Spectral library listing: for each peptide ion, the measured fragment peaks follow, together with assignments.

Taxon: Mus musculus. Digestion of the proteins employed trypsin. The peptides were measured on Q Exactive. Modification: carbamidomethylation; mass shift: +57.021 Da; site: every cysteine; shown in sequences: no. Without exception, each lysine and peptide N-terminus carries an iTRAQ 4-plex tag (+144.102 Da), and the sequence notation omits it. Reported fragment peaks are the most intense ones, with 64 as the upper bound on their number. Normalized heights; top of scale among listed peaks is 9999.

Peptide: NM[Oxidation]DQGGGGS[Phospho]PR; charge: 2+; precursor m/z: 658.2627
101.088	819
101.108	293
110.072	1488
112.087	1093 imm(R-NH3)
140.082	337
143.093	332
145.109	1236 tag ion
145.114	817
157.108	264 y1-H2O+
158.093	834 y1-NH3+
175.119	5491 y1+
185.104	307
231.157	969 a1+
255.145	1344 y2-NH3+
259.152	1455 b1+
272.172	9999 y2+
324.167	347
342.190	378 b2-CH4SO+
367.172	492
395.167	311
403.208	248
429.220	291
457.217	3296 b3-CH4SO+
487.259	287
508.224	314
521.215	1166 b3+
548.254	254
568.765	379
569.278	1282 y7-H3PO4+
577.278	5383
585.277	931 b4-CH4SO+
593.807	270
605.328	388
608.820	1349
609.275	1034 prec-H3PO4++
618.279	263
649.275	280 b4+
680.311	1401
697.337	1970 y8-H3PO4+
715.347	325
756.343	335 b7-CH4SO+
812.364	1077 y9-H3PO4+
882.381	410
895.402	421
992.415	358
1009.446	3625
1023.424	358
1027.451	318
1073.442	334
1157.560	329
Match confidence: 0.99

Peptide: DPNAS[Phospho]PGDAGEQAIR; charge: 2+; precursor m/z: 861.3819
101.088	609
110.071	1561
111.117	449
129.052	738
130.098	419
145.108	1835 tag ion
145.114	382
157.084	441
157.108	584 y1-H2O+
167.081	616
175.119	5427 y1+
188.150	4512
195.076	573
212.103	1767 int PN
239.162	2453
260.136	9999 b1+
270.156	1943
272.172	1341
283.140	473 int PNA
291.217	645
352.161	1733
357.261	491
367.124	462
388.267	607
470.345	1339
471.232	2381 b3+
487.299	1736 y4+
546.382	692
572.301	710
611.289	1969 b5-H3PO4+
673.361	1738 y6+
676.426	668
682.830	776 y14-H3PO4++
744.400	7052 y7+
754.940	423
763.934	536
772.943	543
779.879	479
812.393	1186 prec-H3PO4++
812.902	1428 prec-H3PO4++ isotope
833.432	480
859.422	585 y8+
880.392	433 b8-H3PO4+
916.440	1276 y9+
1013.503	6332 y10+
1015.105	426
1082.519	1445 y11-H3PO4+
1153.560	2023 y12-H3PO4+
1250.562	510
1348.613	625
1364.655	5796 y14-H3PO4+
1382.657	658
Match confidence: 0.99